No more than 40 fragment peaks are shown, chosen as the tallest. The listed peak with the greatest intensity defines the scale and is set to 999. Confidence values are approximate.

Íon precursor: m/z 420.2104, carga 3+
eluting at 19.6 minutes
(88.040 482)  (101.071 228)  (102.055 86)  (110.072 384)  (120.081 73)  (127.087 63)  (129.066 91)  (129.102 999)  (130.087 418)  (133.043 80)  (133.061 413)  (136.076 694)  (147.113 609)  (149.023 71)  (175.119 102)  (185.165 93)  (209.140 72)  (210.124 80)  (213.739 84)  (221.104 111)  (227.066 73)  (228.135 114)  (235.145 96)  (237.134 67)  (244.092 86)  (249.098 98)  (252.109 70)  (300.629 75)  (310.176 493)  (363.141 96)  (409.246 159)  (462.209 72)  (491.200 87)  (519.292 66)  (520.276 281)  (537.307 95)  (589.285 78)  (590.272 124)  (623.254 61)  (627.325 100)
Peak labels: {"129.102": "y1-H2O", "136.076": "imm(Y)", "147.113": "y1", "310.176": "y2", "88.040": "a1", "130.087": "y1-NH3", "110.072": "imm(H)", "520.276": "y4-NH3", "101.071": "imm(Q)", "409.246": "y3", "228.135": "int VQ", "537.307": "y4", "491.200": "b4-H2O", "244.092": "b2", "227.066": "b2-NH3", "252.109": "int HN", "519.292": "y4-H2O", "623.254": "b5"}
Peptide matches: {"DQQHNVQVYK": 0.99}
Modified residues: none; Error: -0.7 ppm; Share of listed intensity explained: 71%; Bond coverage: 6 of 9; Protein: Class II aldolase/adducin N-terminal domain-containing protein (DPMN_165753, A0A9D4ITJ5); Residues: 410-419; Order not shown by the fragments: D1-Q2, Q3-N5

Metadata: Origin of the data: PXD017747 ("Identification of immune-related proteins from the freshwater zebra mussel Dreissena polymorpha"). organism=Dreissena polymorpha. Protease for the digest: trypsin. The mass spectrometer used for acquisition was Q Exactive HF.